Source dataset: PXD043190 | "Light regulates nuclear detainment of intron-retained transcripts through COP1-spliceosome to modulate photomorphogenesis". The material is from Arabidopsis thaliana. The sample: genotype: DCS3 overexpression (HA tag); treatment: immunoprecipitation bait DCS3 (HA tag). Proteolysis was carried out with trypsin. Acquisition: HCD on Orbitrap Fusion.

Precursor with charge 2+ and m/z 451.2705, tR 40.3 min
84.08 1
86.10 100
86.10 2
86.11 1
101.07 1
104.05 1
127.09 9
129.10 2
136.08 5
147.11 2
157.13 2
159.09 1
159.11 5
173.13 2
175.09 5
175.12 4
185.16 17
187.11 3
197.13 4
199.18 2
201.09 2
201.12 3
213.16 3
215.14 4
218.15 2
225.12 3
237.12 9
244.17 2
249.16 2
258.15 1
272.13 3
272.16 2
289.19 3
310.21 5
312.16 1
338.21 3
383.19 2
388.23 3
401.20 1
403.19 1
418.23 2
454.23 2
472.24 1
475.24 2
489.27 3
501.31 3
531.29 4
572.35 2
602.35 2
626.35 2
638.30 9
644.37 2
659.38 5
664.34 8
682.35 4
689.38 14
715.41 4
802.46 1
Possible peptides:
* VISLAEAAK (secure)
Molecular formula: C40H72N10O13
Theoretical neutral mass: 900.5280 Da
Precursor error: -1.8 ppm
Observed mass: 900.526 Da
Marked peaks:
  84.08 immonium K-17
  86.10 immonium L/I
  129.10 y1-18
  147.11 y1
  185.16 a2
  201.09 int AE
  201.12 y2-17
  213.16 b2
  218.15 y2
  272.13 int AEA
  272.16 y3-17
  289.19 y3
  401.20 y4-17
  418.23 y4
  472.24 y5-17
  489.27 y5
  602.35 y6
  689.38 y7
  802.46 y8